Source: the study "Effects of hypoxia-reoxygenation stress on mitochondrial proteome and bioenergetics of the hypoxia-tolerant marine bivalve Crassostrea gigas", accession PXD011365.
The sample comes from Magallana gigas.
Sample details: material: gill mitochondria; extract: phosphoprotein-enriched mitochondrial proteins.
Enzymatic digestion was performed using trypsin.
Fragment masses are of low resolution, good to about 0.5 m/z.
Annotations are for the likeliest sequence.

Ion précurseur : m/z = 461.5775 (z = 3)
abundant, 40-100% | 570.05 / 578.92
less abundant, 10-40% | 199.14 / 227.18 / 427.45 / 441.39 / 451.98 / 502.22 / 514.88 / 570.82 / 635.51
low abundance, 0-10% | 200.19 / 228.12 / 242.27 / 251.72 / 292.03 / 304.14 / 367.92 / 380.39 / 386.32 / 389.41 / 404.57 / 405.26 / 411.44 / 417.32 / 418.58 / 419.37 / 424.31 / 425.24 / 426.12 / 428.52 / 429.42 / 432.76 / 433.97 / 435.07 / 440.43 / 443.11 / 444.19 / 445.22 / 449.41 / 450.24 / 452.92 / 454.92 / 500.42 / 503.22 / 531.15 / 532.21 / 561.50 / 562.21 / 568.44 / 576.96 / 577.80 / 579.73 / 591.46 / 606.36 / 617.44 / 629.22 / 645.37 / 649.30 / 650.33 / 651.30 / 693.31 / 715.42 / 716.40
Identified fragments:
y(2)	304.14
y(3)	405.26
y(4)	502.22
y(5)	649.30
y(8)++	514.88
y(9)++	578.92
y(10)++	635.51
b(2)	227.18
b(5)	606.36
b(7)++	441.39
y(9)-H2O++	570.05
a(2)	199.14
y(4) M+1	503.22
Best hit: LIQNHQFPTER
Estimated confidence: confident, 99%
Mass error: +0.3 ppm
Bond coverage: 8 of 10